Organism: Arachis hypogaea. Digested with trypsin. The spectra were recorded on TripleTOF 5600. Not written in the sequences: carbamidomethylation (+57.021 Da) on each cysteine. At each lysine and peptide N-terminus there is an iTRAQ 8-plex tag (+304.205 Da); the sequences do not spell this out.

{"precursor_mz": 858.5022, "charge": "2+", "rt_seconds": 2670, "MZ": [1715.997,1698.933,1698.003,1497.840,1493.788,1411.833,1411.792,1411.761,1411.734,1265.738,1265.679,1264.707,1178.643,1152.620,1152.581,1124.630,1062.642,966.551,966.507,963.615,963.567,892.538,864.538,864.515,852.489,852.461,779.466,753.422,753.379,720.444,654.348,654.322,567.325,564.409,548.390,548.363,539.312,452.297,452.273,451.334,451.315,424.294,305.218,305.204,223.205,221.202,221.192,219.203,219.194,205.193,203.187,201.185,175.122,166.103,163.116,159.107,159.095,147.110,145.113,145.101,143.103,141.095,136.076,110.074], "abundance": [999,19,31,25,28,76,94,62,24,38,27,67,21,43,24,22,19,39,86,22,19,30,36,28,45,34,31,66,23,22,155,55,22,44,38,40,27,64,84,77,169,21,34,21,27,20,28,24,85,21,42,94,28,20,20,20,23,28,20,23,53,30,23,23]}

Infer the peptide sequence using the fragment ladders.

Precursor m/z 858.5022, charge 2+, neutral mass 1714.990 Da.

The y series is read from the C-terminus and starts from water plus a proton (19.018):
y1 451.315: +432.297 = K(+304.21)
y2 564.409: +113.094 = L/I
y4 864.515: +300.106 = possibly H + Y, or N + W
y5 963.567: +99.052 = V
y6 1062.642: +99.075 = V
y8 1264.707: +202.065 = possibly A + M, or D + S
What remains between the final y ion and the whole peptide (MH+)? 451.29 = F with the terminal +304.21

Reading from the N-terminal end, the b series starts at a proton (1.007):
b1 452.273: +451.266 = F with the terminal +304.21
b2 539.312: +87.039 = S
b3 654.348: +115.036 = D
b4 753.422: +99.074 = V
b5 852.489: +99.067 = V
b 1265.679: +413.190 = an unread stretch
From the last b ion to the whole peptide (MH+, less water): 432.31 = K(+304.21)

Reading, N- to C-terminus: FSDVV<gap 300.106>LK (unresolved stretches are given as masses). L stands for leucine or isoleucine, which have the same mass.

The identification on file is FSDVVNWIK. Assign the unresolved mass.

Gap 300.106 -> NW (300.122)
Peptide mass: 1714.987 Da (calculated).

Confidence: firm
Assignments: 159.095 is immonium W | 424.294 is a1 | 451.315 is y1 | 452.273 is b1 | 539.312 is b2 | 564.409 is y2 | 654.348 is b3 | 753.422 is b4 | 852.489 is b5 | 864.515 is y4 | 963.567 is y5 | 966.507 is b6 | 1062.642 is y6 | 1152.581 is b7 | 1264.707 is y8 | 1265.679 is b8